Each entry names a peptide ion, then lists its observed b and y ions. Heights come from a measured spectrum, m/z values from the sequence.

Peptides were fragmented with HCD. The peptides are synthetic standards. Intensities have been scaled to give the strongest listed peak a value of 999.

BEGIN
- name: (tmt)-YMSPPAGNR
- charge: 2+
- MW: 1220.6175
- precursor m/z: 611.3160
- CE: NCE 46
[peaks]
175.12 (714) "y1"
209.11 (14) "y4++"
289.16 (43) "y2"
346.18 (57) "y3"
393.23 (628) "b1"
417.22 (50) "y4"
514.27 (121) "y5"
524.27 (450) "b2"
611.31 (999) "b3"
698.36 (128) "y7"
829.40 (121) "y8"
876.45 (21) "b6"
END

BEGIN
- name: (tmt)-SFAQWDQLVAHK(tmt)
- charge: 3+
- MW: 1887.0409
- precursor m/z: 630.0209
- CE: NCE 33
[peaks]
257.17 (450) "y2++"
292.69 (350) "y3++"
317.20 (30) "b1"
342.22 (170) "y4++"
376.28 (709) "y1"
398.77 (70) "y5++"
462.80 (30) "y6++"
464.27 (90) "b2"
513.33 (649) "y2"
520.31 (30) "y7++"
535.31 (300) "b3"
584.37 (909) "y3"
663.37 (999) "b4"
683.44 (529) "y4"
796.52 (130) "y5"
849.45 (160) "b5"
924.58 (20) "y6"
964.47 (509) "b6"
1039.61 (20) "y7"
1092.53 (380) "b7"
1205.62 (180) "b8"
1304.68 (50) "b9"
1375.72 (20) "b10"
END

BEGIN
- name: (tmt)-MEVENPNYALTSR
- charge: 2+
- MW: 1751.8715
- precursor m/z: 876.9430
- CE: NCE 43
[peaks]
175.12 (400) "y1"
262.15 (150) "y2"
361.21 (460) "b1"
363.20 (120) "y3"
476.28 (90) "y4"
490.25 (999) "b2"
547.32 (130) "y5"
589.32 (380) "b3"
710.38 (90) "y6"
718.36 (609) "b4"
824.43 (20) "y7"
832.41 (779) "b5"
921.48 (280) "y8"
929.46 (20) "b6"
1035.52 (180) "y9"
1043.50 (150) "b7"
1164.56 (80) "y10"
1206.57 (40) "b8"
1263.63 (80) "y11"
1277.60 (20) "b9"
1392.68 (70) "y12"
1578.77 (30) "b12"
END

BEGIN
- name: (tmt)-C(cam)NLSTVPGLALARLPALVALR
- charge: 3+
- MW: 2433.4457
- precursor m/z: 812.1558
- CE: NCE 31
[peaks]
175.12 (809) "y1"
390.20 (270) "b1"
504.24 (220) "b2"
571.39 (140) "y5"
617.33 (260) "b3"
704.36 (180) "b4"
739.48 (559) "y7"
766.00 (430) "y15++"
791.95 (320) "b13++"
805.41 (350) "b5"
815.53 (180) "y16++"
848.49 (300) "b14++"
852.57 (260) "y8"
866.05 (170) "y17++"
904.48 (999) "b6"
909.57 (649) "y18++"
932.54 (240) "b16++"
966.11 (220) "y19++"
989.08 (460) "b17++"
1023.13 (639) "y20++"
1038.61 (270) "b18++"
1058.55 (130) "b8"
1074.13 (749) "b19++"
1130.67 (899) "b20++"
END

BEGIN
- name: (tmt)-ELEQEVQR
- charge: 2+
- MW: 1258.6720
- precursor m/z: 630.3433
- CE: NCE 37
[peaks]
175.12 (609) "y1"
303.18 (80) "y2"
359.21 (420) "b1"
402.25 (340) "y3"
472.30 (230) "b2"
531.29 (60) "y4"
601.34 (509) "b3"
659.35 (300) "y5"
729.40 (430) "b4"
788.39 (170) "y6"
858.44 (999) "b5"
901.47 (440) "y7"
957.51 (330) "b6"
1085.57 (220) "b7"
END

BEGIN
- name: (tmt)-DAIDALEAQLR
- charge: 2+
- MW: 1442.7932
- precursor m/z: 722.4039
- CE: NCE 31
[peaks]
175.12 (250) "y1"
288.20 (30) "y2"
345.20 (300) "b1"
416.23 (230) "b2"
487.30 (400) "y4"
529.32 (200) "b3"
616.34 (60) "y5"
644.35 (839) "b4"
715.38 (400) "b5"
729.43 (70) "y6"
800.46 (999) "y7"
828.47 (320) "b6"
915.49 (280) "y8"
957.51 (480) "b7"
1028.55 (390) "b8"
1099.61 (370) "y10"
1156.60 (210) "b9"
1269.69 (120) "b10"
END

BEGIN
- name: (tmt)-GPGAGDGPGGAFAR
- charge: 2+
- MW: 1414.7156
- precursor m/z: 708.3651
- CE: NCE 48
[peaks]
175.12 (669) "y1"
246.16 (110) "y2"
287.19 (400) "b1"
338.18 (20) "y7++"
384.24 (30) "b2"
393.22 (60) "y3"
441.27 (210) "b3"
464.26 (50) "y4"
512.30 (220) "b4"
521.28 (60) "y5"
569.32 (150) "b5"
578.30 (40) "y6"
675.36 (110) "y7"
684.35 (430) "b6"
732.38 (999) "y8"
741.37 (490) "b7"
895.45 (50) "b9"
952.47 (70) "b10"
975.46 (20) "y11"
1023.51 (40) "b11"
1032.49 (40) "y12"
1129.54 (30) "y13"
END

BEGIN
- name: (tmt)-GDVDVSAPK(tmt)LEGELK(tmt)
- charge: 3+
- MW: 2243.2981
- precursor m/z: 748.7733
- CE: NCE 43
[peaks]
287.19 (90) "b1"
376.28 (300) "y1"
402.22 (699) "b2"
489.36 (210) "y2"
501.29 (130) "b3"
616.31 (999) "b4"
637.91 (10) "y7++"
664.38 (120) "b9++"
675.42 (230) "y4"
686.43 (170) "y8++"
715.38 (170) "b5"
720.93 (20) "b10++"
721.95 (30) "y9++"
765.47 (30) "y10++"
802.41 (230) "b6"
804.47 (120) "y5"
813.96 (20) "b12++"
815.00 (30) "y11++"
872.52 (10) "y12++"
873.45 (160) "b7"
878.48 (40) "b13++"
917.55 (90) "y6"
1371.86 (30) "y8"
END

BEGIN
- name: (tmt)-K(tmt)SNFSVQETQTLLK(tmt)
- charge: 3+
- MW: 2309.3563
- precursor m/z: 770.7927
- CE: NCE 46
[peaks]
294.22 (60) "b1++"
337.73 (100) "b2++"
376.28 (999) "y1"
394.76 (729) "b3++"
468.29 (529) "b4++"
489.36 (689) "y2"
511.81 (949) "b5++"
561.34 (260) "b6++"
587.43 (260) "b1"
602.44 (260) "y3"
625.37 (260) "b7++"
674.46 (60) "b2"
689.89 (90) "b8++"
703.49 (210) "y4"
740.41 (40) "b9++"
788.50 (290) "b3"
831.55 (40) "y5"
932.60 (40) "y6"
935.57 (160) "b4"
1022.60 (230) "b5"
1121.67 (70) "b6"
1249.73 (40) "b7"
1378.77 (20) "b8"
END

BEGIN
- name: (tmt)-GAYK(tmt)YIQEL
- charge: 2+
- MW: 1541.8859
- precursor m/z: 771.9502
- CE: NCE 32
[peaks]
132.10 (30) "y1"
287.19 (60) "b1"
358.23 (90) "b2"
389.20 (30) "y3"
439.78 (140) "b4++"
521.31 (420) "b5++"
577.85 (639) "b6++"
641.88 (859) "b7++"
706.40 (999) "b8++"
878.55 (40) "b4"
1022.61 (50) "y6"
1041.61 (70) "b5"
1154.70 (70) "b6"
1185.67 (50) "y7"
1256.71 (50) "y8"
END

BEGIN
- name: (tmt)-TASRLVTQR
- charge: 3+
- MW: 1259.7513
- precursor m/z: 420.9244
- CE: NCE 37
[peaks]
175.12 (999) "y1"
303.18 (130) "y2"
323.20 (400) "b4++"
331.22 (160) "b1"
379.74 (120) "b5++"
402.26 (350) "b2"
404.23 (569) "y3"
429.27 (160) "b6++"
430.26 (50) "y7++"
479.80 (150) "b7++"
489.29 (270) "b3"
503.29 (599) "y4"
543.83 (300) "b8++"
616.38 (549) "y5"
END

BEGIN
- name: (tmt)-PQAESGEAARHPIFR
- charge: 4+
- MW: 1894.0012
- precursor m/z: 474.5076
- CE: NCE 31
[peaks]
175.12 (110) "y1"
266.67 (230) "y4++"
322.19 (50) "y2"
323.19 (30) "y8+++"
335.20 (10) "y5++"
385.21 (60) "y10+++"
413.25 (10) "y6++"
414.22 (100) "y11+++"
435.27 (60) "y3"
448.76 (60) "y7++"
455.28 (440) "b2"
457.24 (10) "y12+++"
484.28 (240) "y8++"
526.32 (440) "b3"
532.32 (110) "y4"
548.80 (130) "y9++"
577.31 (509) "y10++"
613.82 (90) "b10++"
620.83 (999) "y11++"
655.36 (210) "b4"
669.38 (50) "y5"
682.35 (80) "b11++"
685.35 (250) "y12++"
720.87 (130) "y13++"
742.39 (30) "b5"
799.41 (30) "b6"
END

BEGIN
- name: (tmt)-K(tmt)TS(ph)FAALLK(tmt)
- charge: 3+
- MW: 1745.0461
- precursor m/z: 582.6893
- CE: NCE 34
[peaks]
294.22 (270) "b1++"
344.74 (310) "b2++"
376.28 (879) "y1"
428.24 (130) "b3++"
489.36 (999) "y2"
537.29 (959) "b5++"
572.81 (639) "b6++"
587.43 (50) "b1"
602.44 (739) "y3"
629.35 (290) "b7++"
673.48 (889) "y4"
685.90 (90) "b8++"
688.48 (40) "b2"
744.52 (340) "y5"
891.59 (370) "y6"
END

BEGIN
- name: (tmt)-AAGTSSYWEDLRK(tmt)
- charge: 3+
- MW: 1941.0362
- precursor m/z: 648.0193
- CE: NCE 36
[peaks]
266.69 (32) "y2++"
301.21 (129) "b1"
323.23 (999) "y3++"
372.24 (81) "b2"
376.28 (258) "y1"
380.75 (97) "y4++"
429.27 (32) "b3"
530.31 (48) "b4"
538.31 (32) "y6++"
617.35 (64) "b5"
619.84 (48) "y7++"
645.46 (81) "y3"
663.36 (16) "y8++"
704.38 (161) "b6"
706.87 (48) "y9++"
757.40 (32) "y10++"
783.89 (64) "b12++"
785.91 (145) "y11++"
821.43 (242) "y12++"
867.44 (177) "b7"
1053.52 (48) "b8"
1075.61 (48) "y6"
1182.56 (48) "b9"
1238.67 (16) "y7"
1297.59 (210) "b10"
END